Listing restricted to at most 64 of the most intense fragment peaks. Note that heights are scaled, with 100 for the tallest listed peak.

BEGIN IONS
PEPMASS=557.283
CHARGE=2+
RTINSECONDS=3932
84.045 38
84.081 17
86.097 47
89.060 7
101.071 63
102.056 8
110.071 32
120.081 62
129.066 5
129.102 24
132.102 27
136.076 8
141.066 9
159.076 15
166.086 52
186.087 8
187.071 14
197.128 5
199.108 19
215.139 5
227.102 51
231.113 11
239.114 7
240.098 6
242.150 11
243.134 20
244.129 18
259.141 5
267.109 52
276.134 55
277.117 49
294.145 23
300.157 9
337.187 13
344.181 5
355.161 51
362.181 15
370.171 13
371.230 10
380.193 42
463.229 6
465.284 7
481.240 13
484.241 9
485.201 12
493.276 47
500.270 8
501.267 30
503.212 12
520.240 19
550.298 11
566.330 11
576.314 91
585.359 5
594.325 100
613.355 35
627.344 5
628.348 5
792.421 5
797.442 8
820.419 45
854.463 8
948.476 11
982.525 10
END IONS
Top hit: HEIITPEQF, 99%
Mods: none
Formula: C51H76N12O16
Theoretical neutral mass: 1112.5502 Da
Intensity explained: 73%
Cleavages seen: 6 of 8
Source protein: Sister chromatid cohesion protein PDS5 homolog A (PDS5A, Q29RF7)
Residues: 906-914
Protein's organism: Homo sapiens
Precursor neutral mass: 1112.551 Da
Fragment assignments:
* 84.045 = Imm-E-H2O
* 86.097 = Imm-L/I
* 101.071 = Imm-Q
* 102.056 = Imm-E
* 110.071 = Imm-H
* 120.081 = Imm-F
* 166.086 = y1+
* 197.128 = int. IT-H2O
* 199.108 = int. TP
* 215.139 = int. IT
* 227.102 = int. PE
* 239.114 = a2+
* 243.134 = int. EI
* 267.109 = b2+
* 276.134 = y2-H2O+
* 277.117 = y2-NH3+
* 294.145 = y2+
* 337.187 = b6-H2O++
* 355.161 = int. PEQ
* 362.181 = b3-H2O+
* 380.193 = b3+
* 465.284 = a4+
* 493.276 = b4+
* 503.212 = y4-NH3+
* 520.240 = y4+
* 566.330 = a5+
* 576.314 = b5-H2O+
* 594.325 = b5+
* 792.421 = a7+
* 820.419 = b7+
* 948.476 = b8+

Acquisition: Taxonomy: Homo sapiens. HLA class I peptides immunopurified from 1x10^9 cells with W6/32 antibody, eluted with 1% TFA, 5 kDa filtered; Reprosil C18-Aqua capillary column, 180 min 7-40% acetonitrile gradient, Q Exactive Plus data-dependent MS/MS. The sample: strain: HMy2.C1R transfected with HLA-B*40:02; material: B lymphoblastoid cells; extract: HLA class I-bound peptides (W6/32 immunoaffinity, acid elution). Protease digestion: not performed. The spectra were recorded with HCD fragmentation.